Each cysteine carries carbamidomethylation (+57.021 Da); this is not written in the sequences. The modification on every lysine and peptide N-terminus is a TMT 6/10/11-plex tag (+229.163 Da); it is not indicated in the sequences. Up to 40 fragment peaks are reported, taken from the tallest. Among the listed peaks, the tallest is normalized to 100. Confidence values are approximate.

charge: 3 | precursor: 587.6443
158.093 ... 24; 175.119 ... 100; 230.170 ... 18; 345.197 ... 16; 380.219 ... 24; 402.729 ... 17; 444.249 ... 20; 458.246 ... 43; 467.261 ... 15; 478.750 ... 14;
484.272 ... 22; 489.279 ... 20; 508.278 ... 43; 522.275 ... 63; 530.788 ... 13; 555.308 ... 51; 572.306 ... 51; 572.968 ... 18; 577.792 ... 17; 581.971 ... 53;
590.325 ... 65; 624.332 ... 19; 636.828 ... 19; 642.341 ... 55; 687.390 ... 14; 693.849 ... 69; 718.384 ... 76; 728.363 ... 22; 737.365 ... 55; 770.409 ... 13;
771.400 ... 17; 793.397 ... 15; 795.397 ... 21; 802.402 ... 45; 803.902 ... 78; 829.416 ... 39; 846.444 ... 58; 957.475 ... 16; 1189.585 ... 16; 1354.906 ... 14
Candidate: DRASQQQQTNSIR (0.99)
Modifications: only the fixed ones
Formula: C67[13C]4H122N25[15N]O26
Share of listed intensity explained: 68%
Bond coverage: 9 of 12
Order taken from the database: R2-A3, S4-Q6
Ions assigned:
158.093 ... 24 [y1-NH3]; 175.119 ... 100 [y1]; 230.170 ... 18 [tag ion]; 345.197 ... 16 [b1]; 380.219 ... 24 [?]; 402.729 ... 17 [?]; 444.249 ... 20 [?]; 458.246 ... 43 [b6²⁺]; 467.261 ... 15 [?]; 478.750 ... 14 [y8-H2O²⁺];
484.272 ... 22 [b2-NH3]; 489.279 ... 20 [y4]; 508.278 ... 43 [?]; 522.275 ... 63 [b7²⁺]; 530.788 ... 13 [?]; 555.308 ... 51 [b3-NH3]; 572.306 ... 51 [?]; 572.968 ... 18 [?]; 577.792 ... 17 [b8-NH3²⁺]; 581.971 ... 53 [p-NH3³⁺];
590.325 ... 65 [y5]; 624.332 ... 19 [?]; 636.828 ... 19 [b9²⁺]; 642.341 ... 55 [b4-NH3]; 687.390 ... 14 [?]; 693.849 ... 69 [b10²⁺]; 718.384 ... 76 [y6]; 728.363 ... 22 [b11-H2O²⁺]; 737.365 ... 55 [b11²⁺]; 770.409 ... 13 [?];
771.400 ... 17 [?]; 793.397 ... 15 [?]; 795.397 ... 21 [?]; 802.402 ... 45 [?]; 803.902 ... 78 [?]; 829.416 ... 39 [y7-NH3]; 846.444 ... 58 [y7]; 957.475 ... 16 [y8-NH3]; 1189.585 ... 16 [y10]; 1354.906 ... 14 [?]

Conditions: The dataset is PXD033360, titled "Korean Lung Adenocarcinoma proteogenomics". The sample derives from Homo sapiens. Sample conditions: material: lung tissue; clinical group: never-smoker lung adenocarcinoma without EGFR or ALK alteration; extract: tryptic peptides, high-pH reversed-phase fraction, global proteome; fraction: 12. Enzymatic digestion was performed using trypsin. The mass spectrometer used was Q Exactive, with HCD as the fragmentation method.